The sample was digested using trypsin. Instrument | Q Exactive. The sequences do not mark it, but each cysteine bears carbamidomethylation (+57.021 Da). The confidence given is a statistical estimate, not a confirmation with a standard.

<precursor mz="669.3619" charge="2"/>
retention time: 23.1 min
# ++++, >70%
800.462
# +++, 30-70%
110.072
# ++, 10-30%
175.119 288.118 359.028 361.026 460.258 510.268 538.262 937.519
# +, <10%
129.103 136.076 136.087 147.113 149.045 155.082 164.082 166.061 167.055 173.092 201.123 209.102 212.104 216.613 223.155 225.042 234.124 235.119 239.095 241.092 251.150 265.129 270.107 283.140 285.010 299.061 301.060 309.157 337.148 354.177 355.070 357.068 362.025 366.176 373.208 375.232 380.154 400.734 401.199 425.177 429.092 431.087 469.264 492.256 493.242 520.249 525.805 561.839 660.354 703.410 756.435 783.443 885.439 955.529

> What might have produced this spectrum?
ATDIHPGATVTVR, very high, 99%

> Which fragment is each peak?
| m/z | ion |
|---|---|
| 800.462 | y8 |
| 110.072 | immonium H |
| 538.262 | b5 |
| 510.268 | a5 |
| 288.118 | b3 |
| 937.519 | y9 |
| 175.119 | y1 |
| 460.258 | y9-H2O++ |
| 270.107 | b3-H2O |
| 703.410 | y7 |
| 469.264 | y9++ |
| 400.734 | y8++ |
| 251.150 | int(IH) |
| 373.208 | a4 |
| 660.354 | precursor-H2O++ |
| 235.119 | int(HP) |
| 201.123 | int(TV) |
| 520.249 | b5-H2O |
| 366.176 | int(DIH) |
| 155.082 | b2-H2O |
| 525.805 | y10++ |
| 401.199 | b4 |
| 223.155 | int(IH-CO) |
| 309.157 | b6-H2O++ |
| 173.092 | b2 |
| 375.232 | y3 |